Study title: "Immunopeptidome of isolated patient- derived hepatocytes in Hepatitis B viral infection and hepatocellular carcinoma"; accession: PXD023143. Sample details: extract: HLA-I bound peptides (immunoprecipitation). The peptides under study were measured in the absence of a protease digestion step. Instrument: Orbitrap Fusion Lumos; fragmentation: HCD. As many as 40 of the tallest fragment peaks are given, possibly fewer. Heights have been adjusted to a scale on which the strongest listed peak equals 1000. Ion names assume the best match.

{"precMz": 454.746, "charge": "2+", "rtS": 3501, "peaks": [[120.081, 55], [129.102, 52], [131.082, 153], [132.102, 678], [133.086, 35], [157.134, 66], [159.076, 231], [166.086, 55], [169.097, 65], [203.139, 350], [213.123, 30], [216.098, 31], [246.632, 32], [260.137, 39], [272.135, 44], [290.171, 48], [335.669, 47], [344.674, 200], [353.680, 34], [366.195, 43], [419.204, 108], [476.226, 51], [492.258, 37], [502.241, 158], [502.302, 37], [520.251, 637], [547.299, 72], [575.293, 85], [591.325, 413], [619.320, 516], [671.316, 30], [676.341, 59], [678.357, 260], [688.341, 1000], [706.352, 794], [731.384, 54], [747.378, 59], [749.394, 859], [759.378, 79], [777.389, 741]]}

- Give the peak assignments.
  [(132.102, "y1 +L"), (203.139, "y2 +A"), (290.171, "y3 +S"), (272.135, "b2 +RD"), (419.204, "b3 +F"), (520.251, "b4 +T"), (619.320, "b5 +V"), (706.352, "b6 +S"), (353.680, "b6^2"), (777.389, "b7 +A"), (502.241, "b4-18"), (688.341, "b6-18"), (344.674, "b6-18^2"), (759.378, "b7-18"), (492.258, "a4"), (591.325, "a5"), (678.357, "a6"), (749.394, "a7"), (131.082, "internal-SA-28"), (159.076, "internal-SA"), (120.081, "imm. F")]

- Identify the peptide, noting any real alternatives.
  1. RDFTVSAL (firm, 99%)